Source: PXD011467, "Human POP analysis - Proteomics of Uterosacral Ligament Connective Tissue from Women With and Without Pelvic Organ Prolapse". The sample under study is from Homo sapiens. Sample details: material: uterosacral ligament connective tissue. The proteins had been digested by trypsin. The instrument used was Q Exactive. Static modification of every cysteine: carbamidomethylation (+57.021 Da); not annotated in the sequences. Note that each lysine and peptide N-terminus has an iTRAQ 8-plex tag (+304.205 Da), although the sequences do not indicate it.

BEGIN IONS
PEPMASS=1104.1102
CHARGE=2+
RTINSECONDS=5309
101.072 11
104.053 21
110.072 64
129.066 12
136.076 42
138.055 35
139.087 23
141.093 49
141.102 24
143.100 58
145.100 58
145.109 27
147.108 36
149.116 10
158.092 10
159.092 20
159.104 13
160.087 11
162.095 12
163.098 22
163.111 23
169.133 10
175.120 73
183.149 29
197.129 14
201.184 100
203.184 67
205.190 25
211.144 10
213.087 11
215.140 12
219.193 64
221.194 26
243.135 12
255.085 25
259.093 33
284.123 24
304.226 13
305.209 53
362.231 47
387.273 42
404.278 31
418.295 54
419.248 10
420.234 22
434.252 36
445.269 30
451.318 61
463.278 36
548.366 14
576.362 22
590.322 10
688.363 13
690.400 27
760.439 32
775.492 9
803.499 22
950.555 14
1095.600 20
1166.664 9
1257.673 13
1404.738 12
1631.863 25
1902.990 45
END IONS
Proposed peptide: GTLGGLFSQILQGEDIVR [0.99]
Modifications: only the fixed ones; Chemical formula: C91[13C]7H163N26[15N]O30; Precursor mass error: -9.3 ppm; Share of listed intensity explained: 25%; Bond coverage: 9 of 17; Protein match: Apoptosis inhibitor 5 (API5, Q9BZZ5); Location: 131-148; Taxon: Homo sapiens; Neutral mass: 2206.206 Da; Residues whose order the peaks leave open: S8-Q12, G13-D15, I16-V17
Ion assignments:
101.072: Imm-Q
158.092: y1-NH3
175.120: y1
305.209: whole tag
362.231: b1
387.273: y3
445.269: b2-H2O
463.278: b2
548.366: a3
576.362: b3
688.363: y6
690.400: b5
950.555: b7
1095.600: precursor-NH3^2
1257.673: y11
1404.738: y12
1631.863: y15